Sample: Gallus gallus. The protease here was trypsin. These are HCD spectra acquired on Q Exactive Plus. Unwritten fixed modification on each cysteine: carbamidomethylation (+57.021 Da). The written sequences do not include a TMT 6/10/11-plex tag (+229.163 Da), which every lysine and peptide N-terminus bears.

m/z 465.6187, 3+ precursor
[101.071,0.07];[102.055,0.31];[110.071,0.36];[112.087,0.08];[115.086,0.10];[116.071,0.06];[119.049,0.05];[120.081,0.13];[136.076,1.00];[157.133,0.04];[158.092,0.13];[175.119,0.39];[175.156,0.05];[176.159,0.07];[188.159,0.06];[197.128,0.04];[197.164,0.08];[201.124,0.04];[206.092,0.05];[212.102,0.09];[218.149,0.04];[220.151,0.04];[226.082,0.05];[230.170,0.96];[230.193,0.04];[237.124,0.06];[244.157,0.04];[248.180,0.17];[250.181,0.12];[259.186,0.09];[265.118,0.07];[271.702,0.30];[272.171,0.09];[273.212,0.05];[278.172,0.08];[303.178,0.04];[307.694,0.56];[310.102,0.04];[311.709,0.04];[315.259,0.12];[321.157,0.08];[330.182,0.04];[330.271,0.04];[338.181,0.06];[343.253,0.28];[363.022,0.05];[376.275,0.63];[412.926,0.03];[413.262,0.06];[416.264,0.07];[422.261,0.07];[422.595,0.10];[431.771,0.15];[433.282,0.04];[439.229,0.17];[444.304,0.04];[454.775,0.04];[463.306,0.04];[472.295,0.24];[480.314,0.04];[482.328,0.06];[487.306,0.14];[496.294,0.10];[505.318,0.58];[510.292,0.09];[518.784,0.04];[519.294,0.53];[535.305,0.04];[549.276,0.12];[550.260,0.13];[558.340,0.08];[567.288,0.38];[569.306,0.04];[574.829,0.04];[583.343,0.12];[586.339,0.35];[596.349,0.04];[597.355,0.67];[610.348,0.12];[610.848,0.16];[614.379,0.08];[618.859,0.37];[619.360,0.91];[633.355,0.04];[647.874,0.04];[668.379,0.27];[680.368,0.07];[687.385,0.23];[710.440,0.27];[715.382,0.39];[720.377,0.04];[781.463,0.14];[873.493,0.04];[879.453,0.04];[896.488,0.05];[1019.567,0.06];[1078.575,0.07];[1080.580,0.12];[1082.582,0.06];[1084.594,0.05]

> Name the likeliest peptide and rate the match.
LRDLYEK
Posterior probability: 99%
Alternative assignments: none found

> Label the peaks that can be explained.
376.275 y1, 505.318 y2, 668.379 y3, 781.463 y4, 896.488 y5, 343.253 b1, 250.181 b2++, 614.379 b3, 307.694 b3++, 1019.567 b6, 510.292 b6++, 487.306 y2-H2O, 244.157 y2-H2O++, 482.328 b2-NH3, 597.355 b3-NH3, 710.440 b4-NH3, 873.493 b5-NH3, 315.259 a1, 102.055 imm. E, 112.087 imm. R-NH3, 136.076 imm. Y, 230.170 tag ion